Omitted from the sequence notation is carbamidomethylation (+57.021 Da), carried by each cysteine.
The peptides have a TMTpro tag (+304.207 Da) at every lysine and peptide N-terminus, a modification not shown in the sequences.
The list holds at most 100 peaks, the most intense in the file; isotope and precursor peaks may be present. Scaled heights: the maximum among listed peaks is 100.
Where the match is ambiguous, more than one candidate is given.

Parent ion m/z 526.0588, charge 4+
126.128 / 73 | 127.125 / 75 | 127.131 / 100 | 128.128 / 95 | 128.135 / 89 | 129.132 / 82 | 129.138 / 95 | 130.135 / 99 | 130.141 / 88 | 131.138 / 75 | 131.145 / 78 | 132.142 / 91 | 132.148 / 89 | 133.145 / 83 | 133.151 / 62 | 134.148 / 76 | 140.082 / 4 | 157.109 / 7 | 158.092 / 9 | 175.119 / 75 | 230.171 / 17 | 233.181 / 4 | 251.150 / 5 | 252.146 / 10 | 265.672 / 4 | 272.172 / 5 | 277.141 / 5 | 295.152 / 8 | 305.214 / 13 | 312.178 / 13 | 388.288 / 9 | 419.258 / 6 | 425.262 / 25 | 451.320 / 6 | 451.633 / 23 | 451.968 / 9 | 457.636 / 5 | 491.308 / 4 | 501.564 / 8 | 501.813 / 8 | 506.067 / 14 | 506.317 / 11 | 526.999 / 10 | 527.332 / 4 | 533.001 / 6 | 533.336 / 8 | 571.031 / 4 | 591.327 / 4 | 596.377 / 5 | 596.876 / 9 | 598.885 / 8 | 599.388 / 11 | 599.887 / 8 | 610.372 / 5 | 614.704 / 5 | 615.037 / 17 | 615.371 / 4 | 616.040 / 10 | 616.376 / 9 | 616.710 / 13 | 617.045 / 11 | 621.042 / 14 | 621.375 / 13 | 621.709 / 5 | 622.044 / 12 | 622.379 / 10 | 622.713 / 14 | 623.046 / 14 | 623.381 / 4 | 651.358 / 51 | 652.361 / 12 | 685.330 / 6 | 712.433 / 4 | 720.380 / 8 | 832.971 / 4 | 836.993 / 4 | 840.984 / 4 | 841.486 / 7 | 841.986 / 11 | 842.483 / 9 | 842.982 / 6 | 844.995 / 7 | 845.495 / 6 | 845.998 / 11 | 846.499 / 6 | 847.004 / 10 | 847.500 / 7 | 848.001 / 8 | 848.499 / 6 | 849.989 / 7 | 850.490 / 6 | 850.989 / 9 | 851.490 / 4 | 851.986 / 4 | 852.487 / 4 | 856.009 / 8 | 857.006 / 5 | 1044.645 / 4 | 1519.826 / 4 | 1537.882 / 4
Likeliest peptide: NKKS(ph)PEIHR
Match probability: 99%
PTMs: phosphorylation on S4; Molecular formula: C71[13C]21H157N20[15N]6O26P; Monoisotopic mass: 2100.2027 Da; Mass error: +1.6 ppm; Bonds covered: 5 of 8; Source protein: Thyroid hormone receptor-associated protein 3 (Thrap3, Q569Z6); Protein's organism: Mus musculus; Stretches of unproven order: K2-S4, P5-E6
Peak identities: 126.128 = reporter; 127.125 = reporter; 127.131 = reporter; 128.128 = reporter; 128.135 = reporter; 129.132 = reporter; 129.138 = reporter; 130.135 = reporter; 130.141 = reporter; 131.138 = reporter; 131.145 = reporter; 132.142 = reporter; 132.148 = reporter; 133.145 = reporter; 133.151 = reporter; 134.148 = reporter; 157.109 = y1-H2O; 158.092 = y1-NH3; 175.119 = y1; 295.152 = y2-NH3; 305.214 = intact tag; 312.178 = y2; 419.258 = b1; 425.262 = y3; 501.564 = prec-H3PO4 4+; 501.813 = prec-H3PO4 4+ isotope; 651.358 = y5; 652.361 = y5 isotope; 720.380 = y6-H3PO4; 832.971 = y8-H2O 2+; 841.986 = y8 2+; 842.483 = y8 2+ isotope; 842.982 = y8 2+ 2nd isotope

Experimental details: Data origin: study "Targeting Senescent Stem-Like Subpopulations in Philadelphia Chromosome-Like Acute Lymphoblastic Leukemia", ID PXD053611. Sample organism: Mus musculus. Conditions of this sample: run type: fraction series; material: leukemia cells from xenograft; health: CRLF2-rearranged Ph-like B-cell acute lymphoblastic leukemia; treatment: ruxolitinib in vivo; extract: TiO2 phosphopeptide enrichment; mixed channels: ruxolitinib 0, 3, 7, 28, 56 days in two xenograft models; fraction: 5. Protease used: trypsin. Recorded with HCD fragmentation (instrument: Q Exactive HF).